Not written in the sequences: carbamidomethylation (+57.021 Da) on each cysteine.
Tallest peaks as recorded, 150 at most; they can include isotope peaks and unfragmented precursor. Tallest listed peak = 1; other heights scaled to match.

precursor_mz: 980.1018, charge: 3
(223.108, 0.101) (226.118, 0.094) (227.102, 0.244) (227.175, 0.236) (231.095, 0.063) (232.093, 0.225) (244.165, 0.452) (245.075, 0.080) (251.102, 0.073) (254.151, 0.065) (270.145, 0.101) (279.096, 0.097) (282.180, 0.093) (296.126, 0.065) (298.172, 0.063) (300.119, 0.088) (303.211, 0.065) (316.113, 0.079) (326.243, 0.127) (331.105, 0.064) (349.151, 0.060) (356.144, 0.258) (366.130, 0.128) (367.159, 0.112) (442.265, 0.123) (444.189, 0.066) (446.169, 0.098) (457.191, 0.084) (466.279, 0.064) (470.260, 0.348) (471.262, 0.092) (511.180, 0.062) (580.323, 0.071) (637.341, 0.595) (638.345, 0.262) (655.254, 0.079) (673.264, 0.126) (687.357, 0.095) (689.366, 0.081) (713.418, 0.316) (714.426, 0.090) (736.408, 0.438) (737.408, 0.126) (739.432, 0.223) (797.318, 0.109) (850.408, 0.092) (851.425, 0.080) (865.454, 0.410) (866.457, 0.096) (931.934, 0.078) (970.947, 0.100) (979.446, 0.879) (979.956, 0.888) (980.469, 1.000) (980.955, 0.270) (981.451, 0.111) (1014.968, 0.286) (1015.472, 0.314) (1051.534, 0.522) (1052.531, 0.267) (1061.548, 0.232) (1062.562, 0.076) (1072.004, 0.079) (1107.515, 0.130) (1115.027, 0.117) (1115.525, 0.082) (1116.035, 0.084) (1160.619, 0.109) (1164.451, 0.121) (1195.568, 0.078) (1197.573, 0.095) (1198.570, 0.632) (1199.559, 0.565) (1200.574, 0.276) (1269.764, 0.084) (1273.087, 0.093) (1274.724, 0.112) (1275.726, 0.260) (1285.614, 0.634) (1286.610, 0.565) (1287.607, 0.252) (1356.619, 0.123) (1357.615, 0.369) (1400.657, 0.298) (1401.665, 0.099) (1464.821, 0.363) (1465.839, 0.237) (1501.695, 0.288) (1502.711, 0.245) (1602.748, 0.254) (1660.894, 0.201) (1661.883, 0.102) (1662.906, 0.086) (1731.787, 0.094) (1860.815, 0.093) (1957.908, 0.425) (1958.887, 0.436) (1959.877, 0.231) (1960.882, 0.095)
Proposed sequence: SGSYDEASLAPEETTDSFWEVGNYKR - 99%
Molecular formula: C128H184N32O48; Theoretical neutral mass: 2937.2941 Da; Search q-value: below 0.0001; Protein: Protein kinase C and casein kinase substrate in neurons protein 1 (PACSIN1, G7MRS0); Species: Macaca mulatta; Neutral mass: 2937.284 Da; Stretches of unproven order: S1-S3, Y4-A7, S8-L9, S17-F18, K25-R26
Annotated peaks: y10 = 1285.614, y5 = 637.341, y10 iso1 = 1286.610, y8 = 1051.534, y6 = 736.408, y16 = 1957.908, y7 = 865.454, y17(2+) iso1 = 1015.472, y11 = 1400.657, y12 = 1501.695, y17(2+) = 1014.968, y8 iso1 = 1052.531, y5 iso1 = 638.345, int. PEE = 356.144, y13 = 1602.748, y10 iso2 = 1287.607, y12 iso1 = 1502.711, b3 = 232.093, int. SYD = 366.130, y6 iso1 = 737.408, int. PEETTD = 673.264, y19(2+) = 1115.027, y16-NH3(2+) = 970.947, y11 iso1 = 1401.665, y7 iso1 = 866.457, y14 = 1731.787, int. LAP = 282.180, y15 = 1860.815, y19(2+) iso2 = 1116.035, int. PEET = 457.191, y19(2+) iso1 = 1115.525, int. DEA = 316.113, y4 = 580.323, y2 = 303.211, y3 = 466.279

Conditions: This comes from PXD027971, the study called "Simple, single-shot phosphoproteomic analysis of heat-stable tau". Organisms in this study: Macaca mulatta and Rattus norvegicus. Experimental condition: material: dorsolateral prefrontal cortex; time: 15.5 years of age; age group: young; extract: heat-stable fraction, total lysate (unenriched). The proteins had been digested by trypsin. Which instrument? Q Exactive.